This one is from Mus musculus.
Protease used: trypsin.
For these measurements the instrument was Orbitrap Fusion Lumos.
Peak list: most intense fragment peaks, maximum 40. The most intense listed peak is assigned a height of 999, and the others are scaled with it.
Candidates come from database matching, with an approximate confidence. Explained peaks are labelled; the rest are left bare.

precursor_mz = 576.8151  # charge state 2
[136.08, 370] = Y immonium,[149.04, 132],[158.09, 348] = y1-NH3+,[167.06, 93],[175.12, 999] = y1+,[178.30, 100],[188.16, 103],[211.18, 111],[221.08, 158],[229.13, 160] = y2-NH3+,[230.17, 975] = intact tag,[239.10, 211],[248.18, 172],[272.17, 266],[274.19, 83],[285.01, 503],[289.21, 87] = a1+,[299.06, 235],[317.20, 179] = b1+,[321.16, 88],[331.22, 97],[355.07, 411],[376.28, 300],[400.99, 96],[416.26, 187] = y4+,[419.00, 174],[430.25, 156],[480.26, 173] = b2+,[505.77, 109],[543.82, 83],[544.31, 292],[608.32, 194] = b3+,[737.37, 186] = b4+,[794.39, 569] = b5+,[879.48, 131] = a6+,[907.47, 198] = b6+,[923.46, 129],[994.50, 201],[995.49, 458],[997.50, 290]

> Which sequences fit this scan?
1) (+229.16)-SYQEGLAR (very strong, 99%)

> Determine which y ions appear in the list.
y1 and y4.

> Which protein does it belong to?
Protein AAR2 homolog (Aar2, Q9D2V5), residues 187 to 194.